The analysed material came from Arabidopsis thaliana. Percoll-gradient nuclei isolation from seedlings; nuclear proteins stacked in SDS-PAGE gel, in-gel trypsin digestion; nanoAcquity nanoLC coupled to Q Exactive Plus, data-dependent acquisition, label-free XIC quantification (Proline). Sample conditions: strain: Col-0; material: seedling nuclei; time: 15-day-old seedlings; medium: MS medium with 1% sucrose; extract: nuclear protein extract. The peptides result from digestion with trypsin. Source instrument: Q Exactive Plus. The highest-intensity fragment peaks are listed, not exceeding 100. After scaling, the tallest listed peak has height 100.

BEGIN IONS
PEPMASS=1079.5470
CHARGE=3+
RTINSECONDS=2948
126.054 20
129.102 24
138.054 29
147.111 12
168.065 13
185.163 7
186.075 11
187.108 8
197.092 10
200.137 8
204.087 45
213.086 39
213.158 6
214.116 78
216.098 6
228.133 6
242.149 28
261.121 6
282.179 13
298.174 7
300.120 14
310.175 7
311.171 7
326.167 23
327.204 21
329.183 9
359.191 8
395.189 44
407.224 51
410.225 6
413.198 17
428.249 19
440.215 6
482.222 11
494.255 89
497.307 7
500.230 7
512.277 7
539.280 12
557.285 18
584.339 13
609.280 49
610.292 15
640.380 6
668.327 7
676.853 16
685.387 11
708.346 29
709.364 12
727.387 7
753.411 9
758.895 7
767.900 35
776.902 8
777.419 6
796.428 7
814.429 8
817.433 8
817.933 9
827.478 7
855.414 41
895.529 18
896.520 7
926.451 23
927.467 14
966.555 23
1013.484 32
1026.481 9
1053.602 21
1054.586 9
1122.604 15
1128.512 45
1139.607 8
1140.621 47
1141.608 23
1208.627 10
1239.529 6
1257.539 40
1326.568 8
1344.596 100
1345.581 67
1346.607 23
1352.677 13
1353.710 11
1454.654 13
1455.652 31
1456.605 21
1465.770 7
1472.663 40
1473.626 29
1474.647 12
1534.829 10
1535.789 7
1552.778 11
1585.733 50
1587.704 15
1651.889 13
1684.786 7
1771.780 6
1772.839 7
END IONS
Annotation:
| m/z | ion |
|---|---|
| 1344.596 | y12 |
| 494.255 | y4 |
| 214.116 | b2 |
| 407.224 | y3 |
| 1585.733 | y14 |
| 609.280 | y5 |
| 1140.621 | b11 |
| 1128.512 | y10 |
| 855.414 | y7 |
| 1257.539 | y11 |
| 1472.663 | y13 |
| 213.086 | int PD |
| 767.900 | b15-H2O++ |
| 1013.484 | y9 |
| 1455.652 | y13-NH3 |
| 708.346 | y6 |
| 242.149 | int LQ |
| 129.102 | y1-H2O |
| 926.451 | y8 |
| 326.167 | int PDL |
| 966.555 | b9 |
| 1053.602 | b10 |
| 327.204 | b3 |
| 428.249 | b4 |
| 557.285 | b5 |
| 895.529 | b8 |
| 413.198 | int SPDL |
| 676.853 | b13++ |
| 1122.604 | b11-H2O |
| 282.179 | int PIA |
| 1454.654 | y13-H2O |
| 1651.889 | b16 |
| 1352.677 | b13 |
| 539.280 | b5-H2O |
| 147.111 | y1 |
| 685.387 | b6 |
| 1552.778 | b15 |
| 1534.829 | b15-H2O |
| 197.092 | b2-NH3 |
| 817.933 | b16-NH3++ |
| 1326.568 | y12-H2O |
| 817.433 | b16-H2O++ |
| 776.902 | b15++ |
| 359.191 | int TEK |
| 200.137 | int NI-CO |
| 187.108 | int SV |
| 310.175 | y2 |
| 185.163 | int VL-CO |
| 1535.789 | b15-NH3 |
| 1465.770 | b14 |
| 668.327 | b13-NH3++ |
| 1684.786 | y15 |
| 213.158 | int VL |
| 216.098 | int QS |
| 228.133 | int NI |
| 1239.529 | y11-H2O |
| 261.121 | int PY |
Likeliest peptide: VNITEKPIASSPDLSVLQSEDSAFVDSPYK (secure)
Formula: C143H226N34O51 | Calculated mass: 3235.6136 Da | Backbone bonds with an ion: 26 of 29 | Measured neutral mass: 3235.619 Da | Stretches of unproven order: V1-N2, P7-I8, P12-D13